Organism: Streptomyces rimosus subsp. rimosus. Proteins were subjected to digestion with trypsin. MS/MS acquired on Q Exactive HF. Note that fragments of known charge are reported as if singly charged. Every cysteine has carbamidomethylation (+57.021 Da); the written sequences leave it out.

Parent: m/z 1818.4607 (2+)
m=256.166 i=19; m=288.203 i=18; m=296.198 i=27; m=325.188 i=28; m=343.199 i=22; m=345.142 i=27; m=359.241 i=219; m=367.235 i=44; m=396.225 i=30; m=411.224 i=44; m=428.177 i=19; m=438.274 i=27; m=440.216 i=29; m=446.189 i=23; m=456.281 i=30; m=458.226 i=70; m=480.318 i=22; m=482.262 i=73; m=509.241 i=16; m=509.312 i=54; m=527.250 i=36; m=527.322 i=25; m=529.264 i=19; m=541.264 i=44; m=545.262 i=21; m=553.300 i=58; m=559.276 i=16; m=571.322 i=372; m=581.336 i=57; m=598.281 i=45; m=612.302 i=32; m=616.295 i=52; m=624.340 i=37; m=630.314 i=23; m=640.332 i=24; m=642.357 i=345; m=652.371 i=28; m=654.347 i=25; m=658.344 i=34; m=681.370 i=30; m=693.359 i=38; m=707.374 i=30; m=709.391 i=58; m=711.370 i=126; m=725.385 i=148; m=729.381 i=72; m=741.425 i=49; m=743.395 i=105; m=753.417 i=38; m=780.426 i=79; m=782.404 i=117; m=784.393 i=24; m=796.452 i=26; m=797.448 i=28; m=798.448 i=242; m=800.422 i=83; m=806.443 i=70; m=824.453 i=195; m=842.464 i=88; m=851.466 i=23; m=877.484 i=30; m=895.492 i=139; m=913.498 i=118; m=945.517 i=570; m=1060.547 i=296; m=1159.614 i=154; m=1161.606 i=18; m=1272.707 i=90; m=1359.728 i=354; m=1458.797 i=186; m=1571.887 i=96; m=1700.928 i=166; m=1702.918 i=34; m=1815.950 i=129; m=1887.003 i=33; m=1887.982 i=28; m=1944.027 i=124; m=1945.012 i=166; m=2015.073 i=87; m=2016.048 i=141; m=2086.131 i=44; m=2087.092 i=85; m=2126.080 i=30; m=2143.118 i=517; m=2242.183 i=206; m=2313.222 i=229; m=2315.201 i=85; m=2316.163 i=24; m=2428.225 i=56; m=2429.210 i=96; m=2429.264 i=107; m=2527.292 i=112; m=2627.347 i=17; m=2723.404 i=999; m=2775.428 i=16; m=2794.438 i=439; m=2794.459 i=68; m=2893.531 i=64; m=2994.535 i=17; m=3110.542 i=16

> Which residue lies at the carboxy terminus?
The residue is arginine (R).

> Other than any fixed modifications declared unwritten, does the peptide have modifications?
No, nothing to report.

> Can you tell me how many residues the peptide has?
The peptide has 38 residues.

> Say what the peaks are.
y2 +LR: 288.203
y3 +A: 359.241
y5 +PD: 571.322
y7 +VA: 741.425
y8 +G: 798.448
y9 +F: 945.517
y10 +D: 1060.547
y11 +V: 1159.614
y12 +L: 1272.707
y13 +S: 1359.728
y14 +V: 1458.797
y15 +I: 1571.887
y16 +E: 1700.928
y17 +D: 1815.950
y18 +A: 1887.003
y19 +G: 1944.027
y20 +A: 2015.073
y22 +GA: 2143.118
y23 +V: 2242.183
y24 +A: 2313.222
y25 +D: 2428.225
y26 +V: 2527.292
y28 +PV: 2723.404
y29 +A: 2794.459
y30 +V: 2893.531
b5: 456.281
b6 +A: 527.322
b7 +D: 642.357
b8 +T: 743.395
b9 +V: 842.464
b10 +A: 913.498
b32: 2994.535
y5-H2O: 553.300
y8-H2O: 780.426
y22-NH3: 2126.080
b5-H2O: 438.274
b6-H2O: 509.312
b7-H2O: 624.340
b8-H2O: 725.385
b9-H2O: 824.453
b10-H2O: 895.492
PVV internal: 296.198
GVAP internal: 325.188
IGTA internal: 343.199
GTAD internal: 345.142
VAPV internal: 367.235
PVVD internal: 411.224
PVVDA internal: 482.262
y25 13C: 2429.210

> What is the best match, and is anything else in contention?
ALIGTADTVAPVVDAVGAAGADEIVSLVDFGVAPDALR [99%]

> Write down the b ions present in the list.
b5, b6, b7, b8, b9, b10 and b32.

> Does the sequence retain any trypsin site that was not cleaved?
Missed sites: 0.